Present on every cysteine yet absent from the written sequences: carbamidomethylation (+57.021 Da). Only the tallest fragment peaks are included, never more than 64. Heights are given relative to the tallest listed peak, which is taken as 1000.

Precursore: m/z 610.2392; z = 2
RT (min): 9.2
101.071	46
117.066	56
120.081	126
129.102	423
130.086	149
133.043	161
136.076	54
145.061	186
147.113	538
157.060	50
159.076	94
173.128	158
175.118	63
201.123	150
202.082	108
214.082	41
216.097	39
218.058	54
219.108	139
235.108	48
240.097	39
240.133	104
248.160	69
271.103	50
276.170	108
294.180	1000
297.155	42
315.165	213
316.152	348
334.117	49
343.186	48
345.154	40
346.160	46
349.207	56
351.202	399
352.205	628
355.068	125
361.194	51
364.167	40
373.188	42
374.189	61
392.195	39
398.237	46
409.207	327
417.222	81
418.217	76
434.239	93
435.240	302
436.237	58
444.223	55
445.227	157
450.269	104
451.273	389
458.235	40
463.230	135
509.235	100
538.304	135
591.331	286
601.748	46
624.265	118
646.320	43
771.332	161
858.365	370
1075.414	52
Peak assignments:
y1 +K: 147.113
y2 +T: 248.160
y3 +T: 349.207
y4 +C: 509.235
y5 +D: 624.265
y6 +F: 771.332
y7 +S: 858.365
y9 +GC: 1075.414
b2 +SG: 145.061
b3 +G: 202.082
y1-H2O: 129.102
y1-NH3: 130.086
a2: 117.066
imm(F): 120.081
imm(C(cam)): 133.043
Sequences that fit:
#1 SGGCSFDCTTK (high, 99%)
Molecular formula: C47H74N14O20S2; Calculated mass: 1218.4645 Da; Precursor mass error: -0.6 ppm; Precursor neutral mass: 1218.464 Da; Order taken from the database: S1-G2

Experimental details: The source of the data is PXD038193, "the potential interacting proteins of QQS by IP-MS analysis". The analysed material came from Arabidopsis thaliana. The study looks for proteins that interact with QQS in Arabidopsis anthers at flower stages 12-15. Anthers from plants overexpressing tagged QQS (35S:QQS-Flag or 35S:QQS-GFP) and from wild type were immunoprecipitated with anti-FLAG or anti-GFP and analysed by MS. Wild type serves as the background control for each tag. Recorded for this sample: material: anthers; time: flower stage 12-15; genotype: QQS overexpression (35S:QQS-GFP); extract: anti-GFP immunoprecipitation. The proteins underwent trypsin digestion. MS instrument: LTQ | fragmentation: HCD.